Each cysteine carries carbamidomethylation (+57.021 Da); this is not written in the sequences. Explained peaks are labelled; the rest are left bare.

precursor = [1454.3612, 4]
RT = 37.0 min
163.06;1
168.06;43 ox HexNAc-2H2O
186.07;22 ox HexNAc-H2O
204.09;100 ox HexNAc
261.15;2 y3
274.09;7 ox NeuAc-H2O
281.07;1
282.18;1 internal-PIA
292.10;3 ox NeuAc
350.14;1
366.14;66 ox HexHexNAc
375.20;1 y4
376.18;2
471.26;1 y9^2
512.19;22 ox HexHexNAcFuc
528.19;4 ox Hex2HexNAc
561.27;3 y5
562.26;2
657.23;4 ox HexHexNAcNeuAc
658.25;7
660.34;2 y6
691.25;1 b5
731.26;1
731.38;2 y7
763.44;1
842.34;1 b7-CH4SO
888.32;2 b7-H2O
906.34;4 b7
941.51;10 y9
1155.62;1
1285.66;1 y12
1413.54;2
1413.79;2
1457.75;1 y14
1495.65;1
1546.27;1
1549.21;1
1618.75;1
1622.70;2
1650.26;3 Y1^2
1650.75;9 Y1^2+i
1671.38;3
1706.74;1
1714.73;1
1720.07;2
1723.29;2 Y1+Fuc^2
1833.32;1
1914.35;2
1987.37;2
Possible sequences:
#1 M[Oxidation]HYDQSQPPYYN[Glycan:HexNAc5Hex6Fuc1NeuAc2]VTAMNVPIAVWNGGK picked at isotope +2 [very likely]
Monoisotopic mass: 5811.3895 Da | Share of listed intensity explained: 89% | Bonds covered: 10 of 26 | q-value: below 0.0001 | Neutral mass: 5813.416 Da (M+2 peak) | Residues whose order the peaks leave open: M1-Q5, S6-Q7, P8-V13, T14-A15, M16-V18, P19-I20, G25-K27

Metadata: The digest was prepared with trypsin. Fragmentation by HCD.